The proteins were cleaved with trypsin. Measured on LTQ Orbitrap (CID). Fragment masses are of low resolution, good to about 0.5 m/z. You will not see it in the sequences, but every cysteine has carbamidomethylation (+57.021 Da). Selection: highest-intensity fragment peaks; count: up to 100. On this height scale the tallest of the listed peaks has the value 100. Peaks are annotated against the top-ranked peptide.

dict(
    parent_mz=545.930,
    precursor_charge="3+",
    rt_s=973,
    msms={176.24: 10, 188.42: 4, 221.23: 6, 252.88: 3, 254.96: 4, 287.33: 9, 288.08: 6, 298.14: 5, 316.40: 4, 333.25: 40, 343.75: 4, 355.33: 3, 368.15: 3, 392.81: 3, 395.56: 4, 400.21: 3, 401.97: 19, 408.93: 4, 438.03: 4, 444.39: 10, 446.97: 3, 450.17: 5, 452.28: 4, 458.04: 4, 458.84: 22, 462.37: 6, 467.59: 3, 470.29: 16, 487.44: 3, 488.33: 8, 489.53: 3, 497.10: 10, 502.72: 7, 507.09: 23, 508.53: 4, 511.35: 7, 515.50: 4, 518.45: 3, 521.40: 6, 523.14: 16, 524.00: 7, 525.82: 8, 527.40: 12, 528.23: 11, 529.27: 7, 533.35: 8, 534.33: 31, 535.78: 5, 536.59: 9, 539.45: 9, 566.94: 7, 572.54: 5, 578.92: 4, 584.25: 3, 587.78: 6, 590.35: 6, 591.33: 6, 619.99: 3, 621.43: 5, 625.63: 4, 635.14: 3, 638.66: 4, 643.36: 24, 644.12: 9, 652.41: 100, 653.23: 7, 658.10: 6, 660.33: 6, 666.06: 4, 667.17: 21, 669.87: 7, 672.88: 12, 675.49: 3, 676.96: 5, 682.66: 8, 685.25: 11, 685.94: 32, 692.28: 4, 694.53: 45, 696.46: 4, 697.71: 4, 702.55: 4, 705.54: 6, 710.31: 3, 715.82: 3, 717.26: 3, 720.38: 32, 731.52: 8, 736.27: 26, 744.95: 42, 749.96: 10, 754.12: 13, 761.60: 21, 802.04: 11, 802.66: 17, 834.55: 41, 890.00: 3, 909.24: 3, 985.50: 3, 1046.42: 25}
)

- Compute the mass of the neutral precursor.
  Neutral mass: 1634.768 Da; formula: (m/z − 1.00728) × 3.

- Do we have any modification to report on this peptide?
  No reportable modification.

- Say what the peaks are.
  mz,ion
333.25,y2
590.35,y4
705.54,y5
802.66,y6
401.97,y6^2
458.84,y7^2
694.53,y11^2
744.95,y12^2
497.10,y12^3
591.33,b5
720.38,b6
834.55,b7
1046.42,b9
652.41,b11^2
643.36,b11-H2O^2
221.23,a2

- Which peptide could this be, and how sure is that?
  FTGREENPDKEWK
Certainty: 99%

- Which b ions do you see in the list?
  b5, b6, b7, b9 and b11.